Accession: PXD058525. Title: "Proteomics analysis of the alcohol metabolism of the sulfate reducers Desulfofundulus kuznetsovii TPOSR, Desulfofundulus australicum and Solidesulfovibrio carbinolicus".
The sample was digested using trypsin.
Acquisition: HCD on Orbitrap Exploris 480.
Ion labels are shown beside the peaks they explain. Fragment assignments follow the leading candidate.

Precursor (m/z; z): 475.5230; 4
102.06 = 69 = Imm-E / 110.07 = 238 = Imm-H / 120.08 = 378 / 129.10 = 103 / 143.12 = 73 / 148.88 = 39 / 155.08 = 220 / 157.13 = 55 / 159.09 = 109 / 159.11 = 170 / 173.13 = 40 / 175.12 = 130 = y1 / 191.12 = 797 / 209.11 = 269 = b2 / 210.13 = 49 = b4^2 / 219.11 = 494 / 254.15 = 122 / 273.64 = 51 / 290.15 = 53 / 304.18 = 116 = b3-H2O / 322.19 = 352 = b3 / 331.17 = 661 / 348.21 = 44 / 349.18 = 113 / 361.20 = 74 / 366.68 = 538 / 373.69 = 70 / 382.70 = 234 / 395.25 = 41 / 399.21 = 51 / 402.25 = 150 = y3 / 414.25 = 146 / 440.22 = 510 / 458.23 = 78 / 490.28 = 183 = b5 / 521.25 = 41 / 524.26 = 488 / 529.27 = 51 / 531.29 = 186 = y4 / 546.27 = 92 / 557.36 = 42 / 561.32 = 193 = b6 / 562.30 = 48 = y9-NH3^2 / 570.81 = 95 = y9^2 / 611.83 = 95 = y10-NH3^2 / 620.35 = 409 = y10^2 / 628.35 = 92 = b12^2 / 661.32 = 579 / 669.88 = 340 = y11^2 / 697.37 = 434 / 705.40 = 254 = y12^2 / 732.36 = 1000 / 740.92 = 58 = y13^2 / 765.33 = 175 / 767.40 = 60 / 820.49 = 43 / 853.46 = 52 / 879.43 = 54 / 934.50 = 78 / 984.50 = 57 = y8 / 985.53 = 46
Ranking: {"HALPAAVVRPENLEQVR": "99%"}
Elemental formula: C83H139N27O24; Share of listed intensity explained: 28%; Cleavages seen: 12 of 16; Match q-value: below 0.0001; Source protein: FAD/FMN-containing dehydrogenase (C3Y92_16720, A0A4P6HTL0); Observed mass: 1898.063 Da; Order taken from the database: H1-A2, P10-N12, Q15-V16
Apparently also in the isolation window: AFAHYRW, 2+, precursor 475.74. Ions: b2 219.11, b3 290.15, y2 361.20, y3 524.26, y4 661.32, y5 732.36, y6 879.43